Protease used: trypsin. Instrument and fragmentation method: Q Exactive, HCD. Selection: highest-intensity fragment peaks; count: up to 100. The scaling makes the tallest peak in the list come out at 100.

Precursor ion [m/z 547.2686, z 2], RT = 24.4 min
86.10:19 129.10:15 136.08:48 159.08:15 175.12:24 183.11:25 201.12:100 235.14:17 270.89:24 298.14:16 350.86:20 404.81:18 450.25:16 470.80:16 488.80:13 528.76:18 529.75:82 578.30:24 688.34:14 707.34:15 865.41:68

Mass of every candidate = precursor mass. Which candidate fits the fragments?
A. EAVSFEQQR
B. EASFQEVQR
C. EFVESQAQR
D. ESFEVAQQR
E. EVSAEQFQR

Choose E, EVSAEQFQR.

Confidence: confident
Explained peaks: 159.08 -> int(SA) | 175.12 -> y(1)+ | 201.12 -> a(2)+ | 298.14 -> b(3)-H2O+ | 450.25 -> y(3)+ | 578.30 -> y(4)+ | 707.34 -> y(5)+ | 865.41 -> y(7)+